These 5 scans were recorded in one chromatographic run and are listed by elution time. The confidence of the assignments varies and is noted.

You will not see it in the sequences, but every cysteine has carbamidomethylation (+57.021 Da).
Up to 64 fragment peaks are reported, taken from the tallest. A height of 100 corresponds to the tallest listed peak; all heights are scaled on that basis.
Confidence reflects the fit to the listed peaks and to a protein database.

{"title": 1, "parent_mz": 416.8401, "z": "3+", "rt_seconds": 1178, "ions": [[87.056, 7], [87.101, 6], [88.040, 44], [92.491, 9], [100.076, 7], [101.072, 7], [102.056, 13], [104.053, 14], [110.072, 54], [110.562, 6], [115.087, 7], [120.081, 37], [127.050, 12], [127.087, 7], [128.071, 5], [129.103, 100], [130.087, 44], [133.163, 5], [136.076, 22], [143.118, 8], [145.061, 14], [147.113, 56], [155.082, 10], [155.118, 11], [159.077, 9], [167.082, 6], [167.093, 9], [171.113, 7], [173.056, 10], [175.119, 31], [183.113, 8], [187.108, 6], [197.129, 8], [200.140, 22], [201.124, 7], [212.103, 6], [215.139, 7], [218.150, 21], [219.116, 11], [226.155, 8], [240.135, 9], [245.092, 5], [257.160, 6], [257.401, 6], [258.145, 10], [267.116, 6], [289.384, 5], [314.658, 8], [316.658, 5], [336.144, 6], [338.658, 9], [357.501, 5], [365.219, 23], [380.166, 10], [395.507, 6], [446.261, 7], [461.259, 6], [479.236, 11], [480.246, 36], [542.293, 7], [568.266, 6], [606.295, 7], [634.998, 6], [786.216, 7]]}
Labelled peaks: none
Best candidate: unassigned
Precursor neutral mass: 1247.498 Da

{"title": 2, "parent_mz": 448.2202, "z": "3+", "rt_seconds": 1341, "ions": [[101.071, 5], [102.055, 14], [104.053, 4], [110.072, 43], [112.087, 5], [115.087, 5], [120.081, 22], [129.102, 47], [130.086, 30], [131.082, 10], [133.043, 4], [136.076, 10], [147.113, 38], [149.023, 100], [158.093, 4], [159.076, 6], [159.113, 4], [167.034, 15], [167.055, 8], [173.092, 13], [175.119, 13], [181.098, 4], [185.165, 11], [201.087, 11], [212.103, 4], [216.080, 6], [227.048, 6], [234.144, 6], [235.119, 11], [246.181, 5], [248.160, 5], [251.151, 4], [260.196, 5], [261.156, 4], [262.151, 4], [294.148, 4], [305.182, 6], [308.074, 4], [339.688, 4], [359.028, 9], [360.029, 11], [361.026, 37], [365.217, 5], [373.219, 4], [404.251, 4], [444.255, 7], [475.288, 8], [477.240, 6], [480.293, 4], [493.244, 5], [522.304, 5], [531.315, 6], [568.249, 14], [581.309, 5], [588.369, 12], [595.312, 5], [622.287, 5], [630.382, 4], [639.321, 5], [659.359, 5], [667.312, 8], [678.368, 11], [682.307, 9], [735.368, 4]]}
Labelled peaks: y1 (147.113); y2 (248.160); y3 (305.182); y1-H2O (129.102); y1-NH3 (130.086); y4-NH3 2+ (173.092); b7-H2O (735.368); Imm-H (110.072); Imm-R-NH3 (112.087)
Best candidate: TSVGDRHNNGGTK
Confidence: 45%
Precursor neutral mass: 1341.639 Da

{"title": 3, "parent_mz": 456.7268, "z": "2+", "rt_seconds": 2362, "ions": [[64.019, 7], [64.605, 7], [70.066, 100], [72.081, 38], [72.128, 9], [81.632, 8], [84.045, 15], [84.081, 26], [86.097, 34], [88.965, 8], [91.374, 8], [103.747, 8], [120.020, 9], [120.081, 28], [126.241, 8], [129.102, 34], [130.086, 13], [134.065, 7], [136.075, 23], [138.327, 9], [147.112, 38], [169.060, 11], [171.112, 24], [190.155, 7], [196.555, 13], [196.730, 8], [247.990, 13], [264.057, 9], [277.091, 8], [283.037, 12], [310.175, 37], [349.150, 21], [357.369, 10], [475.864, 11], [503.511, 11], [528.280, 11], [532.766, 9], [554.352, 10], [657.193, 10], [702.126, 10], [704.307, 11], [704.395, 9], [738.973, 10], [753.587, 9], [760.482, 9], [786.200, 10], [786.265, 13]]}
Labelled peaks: none
Best candidate: unidentified
Precursor neutral mass: 911.439 Da

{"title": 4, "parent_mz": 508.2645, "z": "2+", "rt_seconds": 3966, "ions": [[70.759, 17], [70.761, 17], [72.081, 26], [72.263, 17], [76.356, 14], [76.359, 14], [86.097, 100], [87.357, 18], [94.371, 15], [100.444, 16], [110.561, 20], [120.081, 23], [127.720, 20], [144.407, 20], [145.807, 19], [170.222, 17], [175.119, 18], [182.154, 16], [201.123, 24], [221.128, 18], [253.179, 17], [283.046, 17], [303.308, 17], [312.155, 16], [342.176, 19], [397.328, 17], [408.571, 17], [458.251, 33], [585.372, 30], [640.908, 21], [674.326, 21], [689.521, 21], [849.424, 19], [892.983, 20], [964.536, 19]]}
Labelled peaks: none
Best candidate: no reliable match
Precursor neutral mass: 1014.514 Da

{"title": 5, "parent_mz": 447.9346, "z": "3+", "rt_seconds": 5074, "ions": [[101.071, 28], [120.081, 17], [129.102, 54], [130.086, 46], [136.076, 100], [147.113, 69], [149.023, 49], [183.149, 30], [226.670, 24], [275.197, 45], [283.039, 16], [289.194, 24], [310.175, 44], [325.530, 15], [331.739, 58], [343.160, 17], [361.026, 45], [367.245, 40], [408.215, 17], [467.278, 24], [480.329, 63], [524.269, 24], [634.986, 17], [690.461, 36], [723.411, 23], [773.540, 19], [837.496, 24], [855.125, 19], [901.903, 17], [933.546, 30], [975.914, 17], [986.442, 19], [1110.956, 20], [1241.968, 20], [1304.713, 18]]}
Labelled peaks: none
Best candidate: unassigned
Precursor neutral mass: 1340.782 Da

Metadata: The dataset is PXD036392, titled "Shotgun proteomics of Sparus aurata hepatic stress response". Sampled organism(s): Sparus aurata. Label-free shotgun proteomics of gilthead seabream liver to characterise the hepatic stress response. Three separate trials (overcrowding, repeated net handling with air exposure, and hypoxia) each compared a control group with a challenged group in triplicate tanks, with two fish sampled per tank. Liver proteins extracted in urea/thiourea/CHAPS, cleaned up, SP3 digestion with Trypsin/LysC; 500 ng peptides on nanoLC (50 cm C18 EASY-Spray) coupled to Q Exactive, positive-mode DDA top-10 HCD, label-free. Sample conditions: material: liver; trial: overcrowding; time: 54 days. Digestion was done with trypsin. The instrument used was Q Exactive.